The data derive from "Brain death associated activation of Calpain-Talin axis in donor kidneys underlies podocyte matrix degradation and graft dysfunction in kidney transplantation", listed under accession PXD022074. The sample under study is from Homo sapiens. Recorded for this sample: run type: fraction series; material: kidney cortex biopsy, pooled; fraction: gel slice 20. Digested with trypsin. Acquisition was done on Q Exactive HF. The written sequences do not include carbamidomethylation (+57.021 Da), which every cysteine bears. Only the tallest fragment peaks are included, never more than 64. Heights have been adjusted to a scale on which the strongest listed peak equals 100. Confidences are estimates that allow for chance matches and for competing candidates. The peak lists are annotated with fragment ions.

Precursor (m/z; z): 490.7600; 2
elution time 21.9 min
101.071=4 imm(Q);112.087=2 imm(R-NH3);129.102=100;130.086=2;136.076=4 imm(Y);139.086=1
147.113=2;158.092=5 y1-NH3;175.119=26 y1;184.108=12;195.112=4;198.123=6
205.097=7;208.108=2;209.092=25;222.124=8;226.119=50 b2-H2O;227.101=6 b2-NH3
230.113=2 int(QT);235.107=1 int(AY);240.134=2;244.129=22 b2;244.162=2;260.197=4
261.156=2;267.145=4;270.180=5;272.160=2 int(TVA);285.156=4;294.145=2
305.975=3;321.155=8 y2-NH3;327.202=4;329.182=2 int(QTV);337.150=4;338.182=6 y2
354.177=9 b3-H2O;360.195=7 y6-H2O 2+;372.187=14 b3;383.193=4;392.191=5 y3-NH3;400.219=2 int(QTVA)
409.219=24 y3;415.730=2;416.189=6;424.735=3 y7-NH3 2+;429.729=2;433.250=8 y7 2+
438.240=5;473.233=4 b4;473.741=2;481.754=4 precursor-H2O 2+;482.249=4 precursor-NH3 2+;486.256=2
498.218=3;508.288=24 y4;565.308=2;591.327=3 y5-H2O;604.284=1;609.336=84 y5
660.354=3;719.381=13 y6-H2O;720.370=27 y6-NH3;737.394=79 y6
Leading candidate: DKQTVAYR
Match confidence: confident
Modifications: none; Elemental formula: C42H69N13O14; Protein: Sialate O-acetylesterase (SIAE, Q9HAT2); Location: 380-387; Taxon: Homo sapiens